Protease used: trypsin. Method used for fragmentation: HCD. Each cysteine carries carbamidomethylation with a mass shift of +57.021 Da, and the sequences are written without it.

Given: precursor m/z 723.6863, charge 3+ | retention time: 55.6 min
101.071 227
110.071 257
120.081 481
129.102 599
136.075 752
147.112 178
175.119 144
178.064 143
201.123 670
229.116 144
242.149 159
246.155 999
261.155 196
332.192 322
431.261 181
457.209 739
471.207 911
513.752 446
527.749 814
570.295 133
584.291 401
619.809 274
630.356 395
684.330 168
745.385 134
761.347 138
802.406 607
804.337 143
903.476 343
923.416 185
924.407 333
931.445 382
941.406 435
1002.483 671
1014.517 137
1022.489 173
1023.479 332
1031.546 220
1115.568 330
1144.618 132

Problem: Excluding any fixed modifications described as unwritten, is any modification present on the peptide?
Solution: No modification to report.

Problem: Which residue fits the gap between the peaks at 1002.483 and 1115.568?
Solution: The observed gap, 113.085, agrees with the residue mass of leucine or isoleucine (L/I), 113.084.

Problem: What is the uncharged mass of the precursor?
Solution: Using (m/z − 1.00728) × 3, the mass is 2168.037 Da.

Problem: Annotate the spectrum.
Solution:
| m/z | ion |
|---|---|
| 175.119 | y1 |
| 246.155 | y2 |
| 630.356 | y6 |
| 745.385 | y7 |
| 802.406 | y8 |
| 931.445 | y9 |
| 1002.483 | y10 |
| 1115.568 | y11 |
| 941.406 | b7 |
| 471.207 | b7++ |
| 527.749 | b8++ |
| 584.291 | b9++ |
| 619.809 | b10++ |
| 684.330 | b11++ |
| 761.347 | b13-H2O++ |
| 201.123 | LD-CO internal |
| 229.116 | LD internal |
| 110.071 | immonium H |

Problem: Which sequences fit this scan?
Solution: CCVIRDHLLAEGDGVLDAR
Posterior probability: 0.99

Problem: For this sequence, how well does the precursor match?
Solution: Taking 723.6895 as the calculated m/z, the error equals -4.4 ppm.

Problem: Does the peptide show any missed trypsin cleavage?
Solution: Yes, 1: after R5.

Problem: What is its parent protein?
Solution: Profilin-3 (PFN3, P60673), residues 71 to 89.

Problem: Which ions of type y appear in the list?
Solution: y1, y2, y6, y7, y8, y9, y10 and y11.